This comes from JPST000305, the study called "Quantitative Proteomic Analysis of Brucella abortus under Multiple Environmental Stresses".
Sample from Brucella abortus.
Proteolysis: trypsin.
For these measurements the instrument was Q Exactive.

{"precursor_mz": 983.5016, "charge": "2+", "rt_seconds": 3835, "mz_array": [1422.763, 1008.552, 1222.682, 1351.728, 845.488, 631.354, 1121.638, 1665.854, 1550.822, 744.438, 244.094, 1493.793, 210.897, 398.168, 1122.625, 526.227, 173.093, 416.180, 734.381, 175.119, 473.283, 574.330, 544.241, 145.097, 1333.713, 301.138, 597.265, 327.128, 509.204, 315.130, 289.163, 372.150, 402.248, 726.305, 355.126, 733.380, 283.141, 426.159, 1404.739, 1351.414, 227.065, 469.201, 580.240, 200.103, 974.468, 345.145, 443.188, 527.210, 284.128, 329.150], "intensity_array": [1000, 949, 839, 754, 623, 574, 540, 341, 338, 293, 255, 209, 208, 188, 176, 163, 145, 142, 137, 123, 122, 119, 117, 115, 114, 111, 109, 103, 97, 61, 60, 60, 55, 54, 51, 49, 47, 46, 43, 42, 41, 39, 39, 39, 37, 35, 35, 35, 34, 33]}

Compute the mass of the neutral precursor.
Neutral mass: 1964.989 Da; formula: (m/z − 1.00728) × 2.

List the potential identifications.
TAQDGAAETLYTLGTAINR
ID confidence: 99%

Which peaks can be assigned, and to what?
145.097,a2
173.093,b2
175.119,y1
200.103,int(AQ)
244.094,int(QD)
283.141,b3-18
284.128,b3-17
289.163,y2
315.130,int(AQD)
329.150,int(GAAE)
372.150,int(AQDG)
398.168,b4-18
402.248,y3
416.180,b4
473.283,y4
526.227,b6-18
527.210,b6-17
544.241,b6
574.330,y5
597.265,b7-18
631.354,y6
726.305,b8-18
744.438,y7
845.488,y8
1008.552,y9
1121.638,y10
1222.682,y11
1333.713,y12-18
1351.728,y12
1404.739,y13-18
1422.763,y13
1493.793,y14
1550.822,y15
1665.854,y16

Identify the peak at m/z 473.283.
The peak at m/z 473.283 belongs to y4, i.e. the last 4 residues (AINR), charge 1+.

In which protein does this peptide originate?
TPR domain protein (BruAb1_0425, Q57EW3), residues 278 to 296.

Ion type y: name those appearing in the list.
y1, y2, y3, y4, y5, y6, y7, y8, y9, y10, y11, y12, y13, y14, y15 and y16.